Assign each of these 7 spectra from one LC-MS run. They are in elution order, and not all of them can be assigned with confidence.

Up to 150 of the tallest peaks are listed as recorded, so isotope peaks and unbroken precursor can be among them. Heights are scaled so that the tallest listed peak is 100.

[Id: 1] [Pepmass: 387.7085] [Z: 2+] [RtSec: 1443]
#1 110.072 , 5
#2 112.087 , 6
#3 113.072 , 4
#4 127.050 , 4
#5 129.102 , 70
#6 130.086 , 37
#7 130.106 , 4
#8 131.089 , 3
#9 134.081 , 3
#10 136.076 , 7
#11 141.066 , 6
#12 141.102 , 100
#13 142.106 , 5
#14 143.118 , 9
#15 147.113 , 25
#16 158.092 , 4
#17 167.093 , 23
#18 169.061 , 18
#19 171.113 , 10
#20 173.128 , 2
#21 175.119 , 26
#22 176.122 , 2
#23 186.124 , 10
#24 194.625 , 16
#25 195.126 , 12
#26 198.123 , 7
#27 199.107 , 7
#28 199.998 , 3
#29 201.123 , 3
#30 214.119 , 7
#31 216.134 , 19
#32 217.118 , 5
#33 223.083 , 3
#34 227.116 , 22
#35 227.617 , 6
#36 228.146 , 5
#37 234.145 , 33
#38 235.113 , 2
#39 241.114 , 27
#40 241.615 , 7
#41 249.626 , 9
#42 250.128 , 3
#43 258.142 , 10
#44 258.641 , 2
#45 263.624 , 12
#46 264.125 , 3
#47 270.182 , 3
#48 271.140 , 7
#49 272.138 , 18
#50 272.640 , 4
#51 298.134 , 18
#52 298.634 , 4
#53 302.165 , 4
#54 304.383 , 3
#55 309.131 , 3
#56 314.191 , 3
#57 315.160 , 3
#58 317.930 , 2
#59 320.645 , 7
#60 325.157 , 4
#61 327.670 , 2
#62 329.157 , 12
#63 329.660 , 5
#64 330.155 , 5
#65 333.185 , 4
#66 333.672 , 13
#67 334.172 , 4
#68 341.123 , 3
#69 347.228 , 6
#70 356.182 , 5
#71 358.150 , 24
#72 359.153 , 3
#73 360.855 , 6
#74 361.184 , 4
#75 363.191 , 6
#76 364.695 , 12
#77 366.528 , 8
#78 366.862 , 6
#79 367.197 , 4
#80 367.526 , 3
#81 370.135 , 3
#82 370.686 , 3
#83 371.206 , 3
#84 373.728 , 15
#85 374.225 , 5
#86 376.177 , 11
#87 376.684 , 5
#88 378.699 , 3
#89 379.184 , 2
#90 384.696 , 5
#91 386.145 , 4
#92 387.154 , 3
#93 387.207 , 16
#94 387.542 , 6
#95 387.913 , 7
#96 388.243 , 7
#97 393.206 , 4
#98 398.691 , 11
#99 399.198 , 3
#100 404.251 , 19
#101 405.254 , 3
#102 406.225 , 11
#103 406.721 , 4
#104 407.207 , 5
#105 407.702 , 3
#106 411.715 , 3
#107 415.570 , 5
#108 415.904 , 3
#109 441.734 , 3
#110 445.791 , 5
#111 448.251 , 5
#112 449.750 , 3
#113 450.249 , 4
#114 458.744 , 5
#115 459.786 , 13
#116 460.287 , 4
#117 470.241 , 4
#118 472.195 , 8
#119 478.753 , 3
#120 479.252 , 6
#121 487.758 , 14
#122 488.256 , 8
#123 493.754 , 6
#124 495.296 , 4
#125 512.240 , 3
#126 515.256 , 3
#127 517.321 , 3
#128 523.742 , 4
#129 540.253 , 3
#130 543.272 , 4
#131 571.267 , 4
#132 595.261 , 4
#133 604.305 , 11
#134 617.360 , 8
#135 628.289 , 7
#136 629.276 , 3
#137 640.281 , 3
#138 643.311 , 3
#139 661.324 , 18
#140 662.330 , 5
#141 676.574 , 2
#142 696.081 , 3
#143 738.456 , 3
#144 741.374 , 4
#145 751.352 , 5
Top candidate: IGSGVE[+57.0215]R
Certainty: 40%
Runners-up: something else 60%
Fragment ions: imm(R-NH3) 112.087 | a2+ 143.118 | y1-NH3+ 158.092 | b2+ 171.113 | y1+ 175.119 | y1+ M+1 176.122 | b3+ 258.142 | y2+ 361.184 | precursor-H2O++ 378.699 | y5+ 604.305 | y6-H2O+ 643.311 | y6+ 661.324 | y6+ M+1 662.330

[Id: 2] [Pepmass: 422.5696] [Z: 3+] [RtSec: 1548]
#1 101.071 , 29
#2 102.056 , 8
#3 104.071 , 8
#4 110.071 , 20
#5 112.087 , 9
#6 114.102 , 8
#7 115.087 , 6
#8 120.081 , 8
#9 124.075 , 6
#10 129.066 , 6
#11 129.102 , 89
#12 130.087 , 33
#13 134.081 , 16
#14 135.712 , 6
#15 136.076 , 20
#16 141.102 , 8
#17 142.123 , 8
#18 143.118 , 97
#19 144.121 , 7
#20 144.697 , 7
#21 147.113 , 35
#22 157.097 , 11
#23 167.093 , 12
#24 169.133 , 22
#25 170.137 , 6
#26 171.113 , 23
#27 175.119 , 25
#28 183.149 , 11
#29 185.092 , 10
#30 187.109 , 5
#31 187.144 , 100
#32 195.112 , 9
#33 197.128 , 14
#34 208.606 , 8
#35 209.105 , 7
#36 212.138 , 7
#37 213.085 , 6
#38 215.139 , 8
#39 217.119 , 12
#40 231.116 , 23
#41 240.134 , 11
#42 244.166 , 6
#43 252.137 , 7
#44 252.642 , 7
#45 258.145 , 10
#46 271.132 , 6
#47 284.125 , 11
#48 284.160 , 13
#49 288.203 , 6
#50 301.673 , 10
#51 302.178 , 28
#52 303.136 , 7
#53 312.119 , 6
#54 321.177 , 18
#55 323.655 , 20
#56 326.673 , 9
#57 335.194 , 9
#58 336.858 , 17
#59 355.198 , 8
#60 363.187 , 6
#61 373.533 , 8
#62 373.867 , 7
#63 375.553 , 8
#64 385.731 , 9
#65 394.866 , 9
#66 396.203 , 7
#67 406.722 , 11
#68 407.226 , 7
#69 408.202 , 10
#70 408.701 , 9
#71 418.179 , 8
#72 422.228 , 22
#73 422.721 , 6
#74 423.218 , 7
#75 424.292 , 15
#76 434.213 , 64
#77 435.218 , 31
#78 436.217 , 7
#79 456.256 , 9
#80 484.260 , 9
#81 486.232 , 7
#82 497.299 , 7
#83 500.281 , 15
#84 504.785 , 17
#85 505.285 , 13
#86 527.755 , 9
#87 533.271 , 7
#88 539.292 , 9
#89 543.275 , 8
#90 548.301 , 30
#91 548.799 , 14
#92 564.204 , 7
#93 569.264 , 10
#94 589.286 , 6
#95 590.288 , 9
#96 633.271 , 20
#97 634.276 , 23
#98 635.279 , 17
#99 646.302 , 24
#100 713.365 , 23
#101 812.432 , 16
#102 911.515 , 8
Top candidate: GISPVVSEH[+57.0215]RK
Certainty: 70%
Runners-up: something else 30%
Fragment ions: imm(E) 102.056 | imm(H) 110.071 | imm(R-NH3) 112.087 | y1-H2O+ 129.102 | y1-NH3+ 130.087 | a2+ 143.118 | a2+ M+1 144.121 | y1+ 147.113 | b2+ 171.113 | b3-H2O+ 240.134 | b3+ 258.145 | SPV internal 284.160 | y8+++ 336.858 | b4+ 355.198 | y6++ 406.722 | y6++ M+1 407.226 | y7++ 456.256 | y3+ 497.299 | y8++ 504.785 | y8++ M+1 505.285 | y9-H2O++ 539.292 | y9++ 548.301 | y9++ M+1 548.799 | y5+ 713.365 | y6+ 812.432 | y7+ 911.515

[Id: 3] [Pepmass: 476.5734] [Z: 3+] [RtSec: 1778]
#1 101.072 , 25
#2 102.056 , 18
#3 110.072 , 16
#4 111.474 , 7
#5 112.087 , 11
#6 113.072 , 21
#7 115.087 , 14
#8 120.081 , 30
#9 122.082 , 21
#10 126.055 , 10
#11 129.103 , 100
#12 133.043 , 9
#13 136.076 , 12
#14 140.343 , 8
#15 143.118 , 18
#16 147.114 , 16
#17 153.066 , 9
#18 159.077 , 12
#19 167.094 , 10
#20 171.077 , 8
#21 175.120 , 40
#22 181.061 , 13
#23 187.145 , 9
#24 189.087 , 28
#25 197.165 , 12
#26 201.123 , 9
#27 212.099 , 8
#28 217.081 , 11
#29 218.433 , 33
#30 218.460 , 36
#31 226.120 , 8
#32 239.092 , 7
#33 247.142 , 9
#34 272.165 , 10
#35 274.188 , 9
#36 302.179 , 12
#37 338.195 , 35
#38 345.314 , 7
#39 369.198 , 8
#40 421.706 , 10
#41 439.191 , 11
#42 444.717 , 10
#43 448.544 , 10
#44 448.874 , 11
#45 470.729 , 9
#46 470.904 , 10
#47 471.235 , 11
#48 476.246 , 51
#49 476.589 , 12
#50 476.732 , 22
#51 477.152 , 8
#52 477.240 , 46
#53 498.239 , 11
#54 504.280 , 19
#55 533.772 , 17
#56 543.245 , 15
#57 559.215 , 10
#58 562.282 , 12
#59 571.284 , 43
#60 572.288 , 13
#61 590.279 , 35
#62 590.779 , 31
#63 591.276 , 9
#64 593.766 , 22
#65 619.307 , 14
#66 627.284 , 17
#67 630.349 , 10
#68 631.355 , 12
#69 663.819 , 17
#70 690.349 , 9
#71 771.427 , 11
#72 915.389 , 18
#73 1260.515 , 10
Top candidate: KITGLC[+57.0215]QEEH[+57.0215]R
Certainty: 40%
Runners-up: something else 60%
Fragment ions: imm(Q) 101.072 | imm(E) 102.056 | imm(H) 110.072 | imm(R-NH3) 112.087 | imm(C(cam)) 133.043 | y1+ 175.120 | y2+ 369.198 | precursor-NH3+++ 470.904 | precursor-NH3+++ M+1 471.235 | y3+ 498.239 | y8++ 543.245 | y9++ 593.766 | y4+ 627.284 | y6+ 915.389

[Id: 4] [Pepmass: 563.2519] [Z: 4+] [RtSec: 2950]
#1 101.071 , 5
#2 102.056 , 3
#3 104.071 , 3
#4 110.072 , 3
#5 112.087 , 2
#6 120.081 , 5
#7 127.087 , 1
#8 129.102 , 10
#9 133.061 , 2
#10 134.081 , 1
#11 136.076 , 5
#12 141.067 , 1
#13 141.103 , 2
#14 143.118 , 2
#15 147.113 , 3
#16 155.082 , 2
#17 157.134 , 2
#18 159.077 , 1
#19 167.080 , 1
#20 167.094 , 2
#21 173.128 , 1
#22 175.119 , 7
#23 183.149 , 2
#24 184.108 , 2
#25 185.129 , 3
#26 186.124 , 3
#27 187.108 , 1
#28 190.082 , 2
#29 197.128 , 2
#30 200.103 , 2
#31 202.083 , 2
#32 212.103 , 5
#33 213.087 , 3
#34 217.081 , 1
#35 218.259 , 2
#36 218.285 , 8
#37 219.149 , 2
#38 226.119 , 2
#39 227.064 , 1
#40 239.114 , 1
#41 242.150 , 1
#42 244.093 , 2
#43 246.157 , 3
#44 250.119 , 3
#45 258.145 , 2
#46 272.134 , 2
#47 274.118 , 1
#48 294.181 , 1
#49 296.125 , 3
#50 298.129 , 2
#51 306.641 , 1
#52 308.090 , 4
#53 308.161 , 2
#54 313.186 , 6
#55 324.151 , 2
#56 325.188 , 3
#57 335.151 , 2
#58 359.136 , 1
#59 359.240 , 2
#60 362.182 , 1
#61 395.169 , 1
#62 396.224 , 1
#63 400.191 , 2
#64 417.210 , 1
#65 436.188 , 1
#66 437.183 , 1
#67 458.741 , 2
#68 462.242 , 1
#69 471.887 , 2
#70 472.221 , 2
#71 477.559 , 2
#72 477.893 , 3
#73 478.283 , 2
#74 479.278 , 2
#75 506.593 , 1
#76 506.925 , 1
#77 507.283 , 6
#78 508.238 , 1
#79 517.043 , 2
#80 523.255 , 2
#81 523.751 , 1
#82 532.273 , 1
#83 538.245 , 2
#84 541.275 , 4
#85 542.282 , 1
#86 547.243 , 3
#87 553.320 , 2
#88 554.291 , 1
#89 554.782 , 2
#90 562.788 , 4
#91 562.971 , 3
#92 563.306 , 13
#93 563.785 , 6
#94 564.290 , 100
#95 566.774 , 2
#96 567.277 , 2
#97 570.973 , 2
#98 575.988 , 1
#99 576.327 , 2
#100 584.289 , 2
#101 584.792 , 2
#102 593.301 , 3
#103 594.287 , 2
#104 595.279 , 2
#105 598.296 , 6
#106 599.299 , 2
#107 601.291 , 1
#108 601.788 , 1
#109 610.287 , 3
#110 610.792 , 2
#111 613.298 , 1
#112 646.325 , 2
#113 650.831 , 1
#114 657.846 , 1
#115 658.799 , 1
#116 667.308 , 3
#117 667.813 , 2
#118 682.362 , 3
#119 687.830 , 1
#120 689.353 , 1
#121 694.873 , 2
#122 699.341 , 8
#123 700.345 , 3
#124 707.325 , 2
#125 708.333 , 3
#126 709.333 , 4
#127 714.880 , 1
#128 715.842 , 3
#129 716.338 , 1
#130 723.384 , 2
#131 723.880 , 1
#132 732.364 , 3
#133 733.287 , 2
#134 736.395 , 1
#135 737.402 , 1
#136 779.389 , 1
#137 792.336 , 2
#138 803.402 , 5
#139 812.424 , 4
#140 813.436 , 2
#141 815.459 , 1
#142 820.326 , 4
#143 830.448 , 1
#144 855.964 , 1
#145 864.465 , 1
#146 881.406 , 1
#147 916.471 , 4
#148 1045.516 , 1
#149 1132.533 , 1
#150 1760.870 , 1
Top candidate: RDQM[+15.9949]EGSPNSSESFEH[+57.0215]IAR
Certainty: 90%
Runners-up: -
Modifications: oxidation on M4 and carbamidomethylation on H16; Elemental formula: C90H140N30O36S; Protein: Protein PRRC2C (PRRC2C, Q9Y520)
Fragment ions: imm(Q) 101.071 | imm(E) 102.056 | imm(H) 110.072 | imm(R-NH3) 112.087 | imm(F) 120.081 | y1+ 175.119 | y2+ 246.157 | b2+ 272.134 | b4++ 274.118 | y3+ 359.240 | b3+ 400.191 | y7++ 458.741 | y12+++ 477.559 | y12+++ M+1 477.893 | y8++ 523.255 | y4+ 553.320 | y9++ 566.774 | y9++ M+1 567.277 | y10-H2O++ 601.291 | y10-H2O++ M+1 601.788 | y10++ 610.287 | y10++ M+1 610.792 | y11-NH3++ 658.799 | y11++ 667.308 | y11++ M+1 667.813 | y5+ 682.362 | y12-NH3++ 707.325 | y12++ 715.842 | y12++ M+1 716.338 | b6+ 733.287 | b7+ 820.326 | y7+ 916.471 | y8+ 1045.516 | y9+ 1132.533

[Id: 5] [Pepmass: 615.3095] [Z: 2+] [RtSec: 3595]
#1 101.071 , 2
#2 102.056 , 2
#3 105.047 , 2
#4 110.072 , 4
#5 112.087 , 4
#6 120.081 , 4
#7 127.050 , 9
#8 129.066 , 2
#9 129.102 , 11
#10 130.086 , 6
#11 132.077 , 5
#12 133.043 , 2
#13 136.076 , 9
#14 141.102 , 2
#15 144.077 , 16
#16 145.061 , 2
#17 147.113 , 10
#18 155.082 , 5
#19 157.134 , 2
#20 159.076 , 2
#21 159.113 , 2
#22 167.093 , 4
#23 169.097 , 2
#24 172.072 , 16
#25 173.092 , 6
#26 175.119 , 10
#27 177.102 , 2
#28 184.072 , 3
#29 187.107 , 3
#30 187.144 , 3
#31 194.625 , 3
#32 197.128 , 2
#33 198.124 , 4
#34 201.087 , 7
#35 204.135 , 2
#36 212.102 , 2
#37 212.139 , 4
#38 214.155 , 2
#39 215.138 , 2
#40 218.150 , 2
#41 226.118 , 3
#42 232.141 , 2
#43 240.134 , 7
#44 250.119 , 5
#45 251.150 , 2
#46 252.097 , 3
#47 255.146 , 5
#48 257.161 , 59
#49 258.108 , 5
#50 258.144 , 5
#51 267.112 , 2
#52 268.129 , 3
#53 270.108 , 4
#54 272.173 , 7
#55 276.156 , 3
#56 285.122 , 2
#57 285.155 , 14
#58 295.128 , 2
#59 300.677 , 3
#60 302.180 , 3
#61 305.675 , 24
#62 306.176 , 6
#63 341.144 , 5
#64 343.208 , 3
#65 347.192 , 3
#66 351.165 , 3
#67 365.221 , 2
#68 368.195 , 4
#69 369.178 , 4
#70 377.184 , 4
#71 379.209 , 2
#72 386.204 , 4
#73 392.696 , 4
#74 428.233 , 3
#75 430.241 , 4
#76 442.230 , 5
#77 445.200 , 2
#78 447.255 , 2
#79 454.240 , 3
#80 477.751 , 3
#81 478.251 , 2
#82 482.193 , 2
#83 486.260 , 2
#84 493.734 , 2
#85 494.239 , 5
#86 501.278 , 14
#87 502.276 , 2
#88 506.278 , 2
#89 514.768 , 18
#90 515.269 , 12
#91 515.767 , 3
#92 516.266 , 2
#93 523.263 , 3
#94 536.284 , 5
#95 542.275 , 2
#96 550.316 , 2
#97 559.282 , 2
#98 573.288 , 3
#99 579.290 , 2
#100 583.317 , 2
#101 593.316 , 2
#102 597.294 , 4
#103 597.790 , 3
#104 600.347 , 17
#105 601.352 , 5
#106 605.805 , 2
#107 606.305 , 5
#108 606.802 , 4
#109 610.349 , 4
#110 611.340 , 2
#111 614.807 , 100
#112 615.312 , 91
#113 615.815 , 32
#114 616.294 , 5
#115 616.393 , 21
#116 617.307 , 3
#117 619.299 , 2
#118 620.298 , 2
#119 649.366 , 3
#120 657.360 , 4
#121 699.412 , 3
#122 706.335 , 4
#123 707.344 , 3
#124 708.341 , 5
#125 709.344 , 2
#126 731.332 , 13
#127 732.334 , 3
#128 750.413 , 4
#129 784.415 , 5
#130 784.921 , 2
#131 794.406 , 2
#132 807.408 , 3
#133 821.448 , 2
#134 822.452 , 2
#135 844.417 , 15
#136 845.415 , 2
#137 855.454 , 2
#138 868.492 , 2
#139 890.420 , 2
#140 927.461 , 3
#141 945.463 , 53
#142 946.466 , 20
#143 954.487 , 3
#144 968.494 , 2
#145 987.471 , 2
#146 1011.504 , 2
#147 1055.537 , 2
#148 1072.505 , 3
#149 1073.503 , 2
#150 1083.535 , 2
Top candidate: [+57.0215]-NITLDDASAPR
Certainty: 80%
Runners-up: something else 20%
Fragment ions: imm(R-NH3) 112.087 | AP-CO internal 141.102 | a1+ 144.077 | AS internal 159.076 | AP internal 169.097 | b1+ 172.072 | y1+ 175.119 | IT-CO internal 187.144 | IT-H2O internal 197.128 | IT internal 215.138 | y2-NH3+ 255.146 | a2+ 257.161 | b2-NH3+ 268.129 | y2+ 272.173 | b2+ 285.155 | y3+ 343.208 | b3-H2O+ 368.195 | b3-NH3+ 369.178 | b3+ 386.204 | y4+ 430.241 | y5+ 501.278 | b5-NH3+ 597.294 | precursor-H2O++ 606.305 | precursor-H2O++ M+1 606.802 | precursor++ 615.312 | precursor++ M+1 615.815 | y7+ 731.332 | y7+ M+1 732.334 | y8+ 844.417 | y8+ M+1 845.415 | y9-H2O+ 927.461 | y9+ 945.463 | y9+ M+1 946.466

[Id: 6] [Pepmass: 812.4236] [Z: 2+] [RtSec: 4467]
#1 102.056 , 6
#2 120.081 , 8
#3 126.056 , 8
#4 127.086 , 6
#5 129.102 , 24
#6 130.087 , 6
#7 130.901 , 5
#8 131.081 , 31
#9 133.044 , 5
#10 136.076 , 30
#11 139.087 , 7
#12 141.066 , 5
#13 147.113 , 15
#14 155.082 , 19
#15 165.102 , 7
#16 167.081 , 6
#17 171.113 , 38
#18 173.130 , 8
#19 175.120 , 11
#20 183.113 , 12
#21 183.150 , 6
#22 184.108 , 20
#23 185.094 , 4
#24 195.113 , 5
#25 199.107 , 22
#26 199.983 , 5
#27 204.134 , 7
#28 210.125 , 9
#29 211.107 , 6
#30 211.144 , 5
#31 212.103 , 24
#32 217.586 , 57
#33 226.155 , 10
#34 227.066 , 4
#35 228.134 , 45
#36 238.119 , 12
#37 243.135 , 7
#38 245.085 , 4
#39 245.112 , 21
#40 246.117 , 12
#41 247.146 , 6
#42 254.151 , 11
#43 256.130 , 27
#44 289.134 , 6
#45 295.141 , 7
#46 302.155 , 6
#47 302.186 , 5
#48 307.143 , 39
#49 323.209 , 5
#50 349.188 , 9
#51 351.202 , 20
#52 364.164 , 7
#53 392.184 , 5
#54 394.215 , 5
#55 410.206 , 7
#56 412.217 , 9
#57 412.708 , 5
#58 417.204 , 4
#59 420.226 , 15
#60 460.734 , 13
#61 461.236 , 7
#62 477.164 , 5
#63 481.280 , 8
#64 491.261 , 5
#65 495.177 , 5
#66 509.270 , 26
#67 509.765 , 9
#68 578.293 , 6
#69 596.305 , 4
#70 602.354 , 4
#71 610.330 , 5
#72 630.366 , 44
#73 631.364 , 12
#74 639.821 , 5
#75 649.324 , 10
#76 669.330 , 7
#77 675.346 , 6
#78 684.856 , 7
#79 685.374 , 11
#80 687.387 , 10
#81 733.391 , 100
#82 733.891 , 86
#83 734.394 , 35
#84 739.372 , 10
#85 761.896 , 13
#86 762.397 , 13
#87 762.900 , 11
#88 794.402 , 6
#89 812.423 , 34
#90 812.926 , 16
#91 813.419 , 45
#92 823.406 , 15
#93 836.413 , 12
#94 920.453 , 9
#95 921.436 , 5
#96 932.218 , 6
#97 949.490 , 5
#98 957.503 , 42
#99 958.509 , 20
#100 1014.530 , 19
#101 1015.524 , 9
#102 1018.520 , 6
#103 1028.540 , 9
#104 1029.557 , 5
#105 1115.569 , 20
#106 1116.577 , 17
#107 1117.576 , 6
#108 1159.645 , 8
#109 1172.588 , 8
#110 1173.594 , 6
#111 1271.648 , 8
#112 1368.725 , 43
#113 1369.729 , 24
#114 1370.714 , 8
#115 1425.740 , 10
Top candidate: [+57.0215]-TPPGVSAPTEPLLC[+57.0215]K
Certainty: 45%
Runners-up: something else 55%
Fragment ions: imm(E) 102.056 | PG-CO internal 127.086 | y1-H2O+ 129.102 | y1-NH3+ 130.087 | a1+ 131.081 | imm(C(cam)) 133.044 | y1+ 147.113 | PG internal 155.082 | PT-CO internal 171.113 | PL-CO internal 183.150 | PP internal 195.113 | PT internal 199.107 | PL internal 211.144 | a2+ 228.134 | b2-H2O+ 238.119 | PGV internal 254.151 | b2+ 256.130 | y2-H2O+ 289.134 | y2+ 307.143 | PPGV internal 351.202 | b4+ 410.206 | PGVSA internal 412.217 | y3+ 420.226 | a5+ 481.280 | b5-H2O+ 491.261 | b5+ 509.270 | b6-H2O+ 578.293 | b6+ 596.305 | y5+ 630.366 | y5+ M+1 631.364 | b7-H2O+ 649.324 | y13++ 684.856 | y14++ 733.391 | y14++ M+1 733.891 | y14++ M+2 734.394 | precursor++ 812.423 | precursor++ M+1 812.926 | y8+ 957.503 | y8+ M+1 958.509 | y9+ 1028.540 | y10+ 1115.569 | y10+ M+1 1116.577 | y10+ M+2 1117.576 | y12+ 1271.648 | y13+ 1368.725 | y13+ M+1 1369.729

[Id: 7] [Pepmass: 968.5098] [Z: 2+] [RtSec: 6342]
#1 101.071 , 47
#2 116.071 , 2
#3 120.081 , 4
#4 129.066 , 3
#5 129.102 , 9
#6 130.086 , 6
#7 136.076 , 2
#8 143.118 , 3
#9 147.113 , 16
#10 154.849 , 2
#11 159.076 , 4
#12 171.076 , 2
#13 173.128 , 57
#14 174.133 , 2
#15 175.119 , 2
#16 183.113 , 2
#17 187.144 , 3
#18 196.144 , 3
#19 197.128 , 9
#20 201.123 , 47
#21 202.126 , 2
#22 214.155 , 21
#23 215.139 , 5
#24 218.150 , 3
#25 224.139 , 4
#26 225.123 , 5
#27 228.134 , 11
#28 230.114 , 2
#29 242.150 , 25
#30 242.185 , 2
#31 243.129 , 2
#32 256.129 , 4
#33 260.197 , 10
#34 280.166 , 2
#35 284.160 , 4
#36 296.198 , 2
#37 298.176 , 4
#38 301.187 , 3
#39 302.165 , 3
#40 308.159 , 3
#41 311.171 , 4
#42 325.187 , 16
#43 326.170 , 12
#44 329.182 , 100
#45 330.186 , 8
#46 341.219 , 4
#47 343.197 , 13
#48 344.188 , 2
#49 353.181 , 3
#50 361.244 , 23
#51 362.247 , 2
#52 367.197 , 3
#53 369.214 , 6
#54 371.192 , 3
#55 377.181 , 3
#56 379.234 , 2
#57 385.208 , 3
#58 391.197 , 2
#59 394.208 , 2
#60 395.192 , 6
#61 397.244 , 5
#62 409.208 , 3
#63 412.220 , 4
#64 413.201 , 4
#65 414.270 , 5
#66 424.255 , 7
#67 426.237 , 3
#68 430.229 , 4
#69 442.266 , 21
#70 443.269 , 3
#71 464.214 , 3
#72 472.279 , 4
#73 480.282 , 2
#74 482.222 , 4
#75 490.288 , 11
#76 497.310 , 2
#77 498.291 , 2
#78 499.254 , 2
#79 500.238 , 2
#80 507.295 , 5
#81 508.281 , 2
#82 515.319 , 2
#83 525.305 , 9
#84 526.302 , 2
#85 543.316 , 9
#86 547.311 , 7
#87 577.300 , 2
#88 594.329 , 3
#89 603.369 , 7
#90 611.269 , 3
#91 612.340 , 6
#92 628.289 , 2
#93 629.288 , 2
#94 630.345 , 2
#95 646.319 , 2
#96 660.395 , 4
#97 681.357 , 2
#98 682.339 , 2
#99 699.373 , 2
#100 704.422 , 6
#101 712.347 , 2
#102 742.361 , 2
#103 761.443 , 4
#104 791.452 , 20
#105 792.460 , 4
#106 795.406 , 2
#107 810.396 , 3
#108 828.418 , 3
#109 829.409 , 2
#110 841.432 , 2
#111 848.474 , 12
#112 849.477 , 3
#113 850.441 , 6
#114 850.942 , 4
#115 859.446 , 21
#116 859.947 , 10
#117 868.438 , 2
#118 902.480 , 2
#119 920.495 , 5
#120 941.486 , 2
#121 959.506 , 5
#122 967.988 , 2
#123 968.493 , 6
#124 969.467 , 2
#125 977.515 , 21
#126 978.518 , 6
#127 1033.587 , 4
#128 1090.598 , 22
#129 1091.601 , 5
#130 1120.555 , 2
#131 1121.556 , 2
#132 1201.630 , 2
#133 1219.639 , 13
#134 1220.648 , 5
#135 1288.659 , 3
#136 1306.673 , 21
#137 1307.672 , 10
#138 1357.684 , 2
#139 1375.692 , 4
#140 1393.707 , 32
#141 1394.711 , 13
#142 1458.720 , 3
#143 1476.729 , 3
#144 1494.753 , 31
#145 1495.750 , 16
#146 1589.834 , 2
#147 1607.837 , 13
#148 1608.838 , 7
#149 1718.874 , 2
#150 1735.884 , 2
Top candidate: TVQLTSSELE[+57.0215]STLETLK
Certainty: 70%
Runners-up: something else 30%
Fragment ions: imm(Q) 101.071 | y1-H2O+ 129.102 | y1-NH3+ 130.086 | y1+ 147.113 | a2+ 173.128 | a2+ M+1 174.133 | b2-H2O+ 183.113 | LT-CO internal 187.144 | LT-H2O internal 197.128 | b2+ 201.123 | b2+ M+1 202.126 | QL-CO internal 214.155 | LT internal 215.139 | VQ internal 228.134 | QL internal 242.150 | y2-H2O+ 242.185 | y2+ 260.197 | a3+ 301.187 | b3-H2O+ 311.171 | QLT-H2O internal 325.187 | b3+ 329.182 | b3+ M+1 330.186 | VQL internal 341.219 | QLT internal 343.197 | y3+ 361.244 | y3+ M+1 362.247 | a4+ 414.270 | b4-H2O+ 424.255 | QLTS internal 430.229 | b4+ 442.266 | b4+ M+1 443.269 | y4-H2O+ 472.279 | y4+ 490.288 | a5+ 515.319 | b5-H2O+ 525.305 | b5+ 543.316 | y5+ 603.369 | b6-H2O+ 612.340 | b6+ 630.345 | b7-H2O+ 699.373 | y6+ 704.422 | y7+ 791.452 | y7+ M+1 792.460 | b8-H2O+ 828.418 | y15-H2O++ 859.446 | y15-H2O++ M+1 859.947 | b9-H2O+ 941.486 | b9+ 959.506 | y8+ 977.515 | y8+ M+1 978.518 | y9+ 1090.598 | y9+ M+1 1091.601 | y10-H2O+ 1201.630 | y10+ 1219.639 | y10+ M+1 1220.648 | y11-H2O+ 1288.659 | y11+ 1306.673 | y11+ M+1 1307.672 | y12-H2O+ 1375.692 | y12+ 1393.707 | y12+ M+1 1394.711 | y13-H2O+ 1476.729 | y13+ 1494.753 | y13+ M+1 1495.750 | y14-H2O+ 1589.834 | y14+ 1607.837 | y14+ M+1 1608.838 | y15-NH3+ 1718.874 | y15+ 1735.884

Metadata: Species: Homo sapiens. Experimental condition: material: CD4+ T helper cells (TH0 culture); treatment: UV crosslinking; extract: oligo-dT RNA interactome capture eluate, RNase treated. Protease: trypsin. Measured on Q Exactive HF (HCD).